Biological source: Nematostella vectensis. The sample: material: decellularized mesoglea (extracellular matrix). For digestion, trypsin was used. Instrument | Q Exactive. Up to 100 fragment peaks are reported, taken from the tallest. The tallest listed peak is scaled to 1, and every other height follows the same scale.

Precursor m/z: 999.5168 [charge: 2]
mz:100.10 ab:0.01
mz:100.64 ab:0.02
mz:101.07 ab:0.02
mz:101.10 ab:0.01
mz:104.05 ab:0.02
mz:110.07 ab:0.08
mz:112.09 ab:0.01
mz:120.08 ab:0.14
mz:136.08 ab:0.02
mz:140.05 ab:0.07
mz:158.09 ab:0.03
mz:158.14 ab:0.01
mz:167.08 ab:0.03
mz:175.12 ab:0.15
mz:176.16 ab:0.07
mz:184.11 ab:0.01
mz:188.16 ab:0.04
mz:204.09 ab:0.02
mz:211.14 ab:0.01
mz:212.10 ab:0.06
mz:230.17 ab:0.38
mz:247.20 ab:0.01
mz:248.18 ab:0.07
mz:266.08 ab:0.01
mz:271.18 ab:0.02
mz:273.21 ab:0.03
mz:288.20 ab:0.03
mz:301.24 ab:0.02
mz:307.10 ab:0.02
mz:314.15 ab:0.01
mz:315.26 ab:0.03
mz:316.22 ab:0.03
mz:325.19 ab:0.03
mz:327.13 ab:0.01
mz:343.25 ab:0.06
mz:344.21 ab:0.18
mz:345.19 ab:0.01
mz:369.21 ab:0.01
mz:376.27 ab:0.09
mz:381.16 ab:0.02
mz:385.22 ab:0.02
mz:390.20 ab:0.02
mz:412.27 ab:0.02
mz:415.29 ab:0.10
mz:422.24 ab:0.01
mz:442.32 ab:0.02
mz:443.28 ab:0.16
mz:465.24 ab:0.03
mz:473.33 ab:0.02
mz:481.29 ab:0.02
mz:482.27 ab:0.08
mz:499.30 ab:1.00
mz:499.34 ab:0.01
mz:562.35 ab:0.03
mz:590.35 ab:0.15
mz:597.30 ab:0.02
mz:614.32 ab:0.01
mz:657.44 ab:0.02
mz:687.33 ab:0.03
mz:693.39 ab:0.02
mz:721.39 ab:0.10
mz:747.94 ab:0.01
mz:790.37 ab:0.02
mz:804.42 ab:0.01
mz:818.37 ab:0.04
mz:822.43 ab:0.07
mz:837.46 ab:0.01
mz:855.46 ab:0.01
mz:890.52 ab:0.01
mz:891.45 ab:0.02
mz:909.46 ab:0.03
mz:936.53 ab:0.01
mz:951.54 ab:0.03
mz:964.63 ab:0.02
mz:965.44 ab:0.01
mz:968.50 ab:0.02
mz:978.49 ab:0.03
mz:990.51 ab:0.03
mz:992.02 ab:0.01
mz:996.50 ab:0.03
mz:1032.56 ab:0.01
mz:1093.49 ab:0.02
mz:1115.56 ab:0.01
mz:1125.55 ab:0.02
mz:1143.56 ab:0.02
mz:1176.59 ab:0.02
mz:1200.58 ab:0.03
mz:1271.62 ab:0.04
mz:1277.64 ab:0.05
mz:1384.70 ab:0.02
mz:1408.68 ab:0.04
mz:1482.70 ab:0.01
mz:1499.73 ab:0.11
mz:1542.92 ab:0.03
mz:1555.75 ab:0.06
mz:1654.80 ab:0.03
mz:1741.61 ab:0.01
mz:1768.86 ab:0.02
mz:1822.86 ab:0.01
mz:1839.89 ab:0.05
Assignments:
| m/z | ion |
|---|---|
| 104.05 | imm M |
| 112.09 | imm R-NH3 |
| 120.08 | imm F |
| 158.09 | y1-NH3 |
| 175.12 | y1 |
| 184.11 | internal-PN-CO |
| 212.10 | internal-PN |
| 230.17 | cleaved tag |
| 271.18 | y2-NH3 |
| 288.20 | y2 |
| 316.22 | a1 |
| 325.19 | internal-PNL |
| 327.13 | internal-DPN |
| 344.21 | b1 |
| 385.22 | y3-NH3 |
| 415.29 | a2 |
| 443.28 | b2 |
| 481.29 | y4-H2O |
| 482.27 | y4-NH3 |
| 499.30 | y4 |
| 562.35 | a3 |
| 590.35 | b3 |
| 597.30 | y5-NH3 |
| 614.32 | y5 |
| 693.39 | a4 |
| 721.39 | b4 |
| 804.42 | b5-H2O |
| 822.43 | b5 |
| 855.46 | y8 |
| 891.45 | b6-H2O |
| 909.46 | b6 |
| 968.50 | a7 |
| 978.49 | b7-H2O |
| 990.51 | parent-H2O++ |
| 996.50 | b7 |
| 1115.56 | a8 |
| 1125.55 | b8-H2O |
| 1143.56 | b8 |
| 1176.59 | y11 |
| 1200.58 | b9 |
| 1271.62 | b10 |
| 1277.64 | y12 |
| 1384.70 | b11 |
| 1408.68 | y13 |
| 1482.70 | b12-NH3 |
| 1499.73 | b12 |
| 1555.75 | y14 |
Best match: (+229.16)-NVFMTSSFGALDPNLR, 99%
Modified residues: a TMT 6/10/11-plex tag on the N-terminus | Calculated monoisotopic mass: 1997.0243 Da | Mass error: -2.6 ppm | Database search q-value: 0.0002 | Source protein: Collagen alpha-3(VI) chain (NEMVEDRAFT_v1g213152, A7SJB7) | Protein's organism: Nematostella vectensis | Order taken from the database: P13-N14